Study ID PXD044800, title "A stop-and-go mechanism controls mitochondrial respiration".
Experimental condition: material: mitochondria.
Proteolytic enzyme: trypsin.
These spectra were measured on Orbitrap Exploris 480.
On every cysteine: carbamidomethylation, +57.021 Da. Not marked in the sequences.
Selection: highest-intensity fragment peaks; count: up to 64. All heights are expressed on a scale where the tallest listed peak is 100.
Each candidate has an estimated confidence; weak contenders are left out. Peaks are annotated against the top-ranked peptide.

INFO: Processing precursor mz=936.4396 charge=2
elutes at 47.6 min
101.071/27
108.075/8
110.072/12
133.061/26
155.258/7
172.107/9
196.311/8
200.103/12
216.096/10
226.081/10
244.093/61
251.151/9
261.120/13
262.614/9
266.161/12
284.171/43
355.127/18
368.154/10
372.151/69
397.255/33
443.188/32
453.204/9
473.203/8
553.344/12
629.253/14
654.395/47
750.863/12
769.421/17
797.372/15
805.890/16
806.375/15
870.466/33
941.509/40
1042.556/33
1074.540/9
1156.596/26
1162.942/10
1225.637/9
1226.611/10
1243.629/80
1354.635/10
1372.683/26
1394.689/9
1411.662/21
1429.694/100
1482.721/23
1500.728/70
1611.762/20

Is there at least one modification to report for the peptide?
No.

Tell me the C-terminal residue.
K (lysine).

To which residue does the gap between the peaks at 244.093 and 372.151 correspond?
The observed gap, 128.058, agrees with the residue mass of glutamine (Q), 128.059.

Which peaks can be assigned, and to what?
1429.694 is y14, 1243.629 is y12, 1500.728 is y15, 372.151 is b3, 244.093 is b2, 654.395 is y6, 284.171 is y2, 941.509 is y9, 870.466 is y8, 397.255 is y3, 1042.556 is y10, 443.188 is b4, 101.071 is immonium Q, 1156.596 is y11, 1372.683 is y13, 1482.721 is y15-H2O, 1611.762 is y16-NH3, 355.127 is b3-NH3, 769.421 is y7, 805.890 is y16-H2O(2+), 629.253 is b6, 750.863 is y15(2+), 110.072 is immonium H, 266.161 is y2-H2O, 553.344 is y5, 200.103 is internal QA, 226.081 is b2-H2O, 1226.611 is y12-NH3, 216.096 is a2, 172.107 is internal QA-CO, 251.151 is internal IH

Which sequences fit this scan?
DQQAGESNTATDTGVIHK
Probability correct: 99%

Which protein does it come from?
Mitochondrial escape protein 2 (YME2, P32843), residues 53 to 70.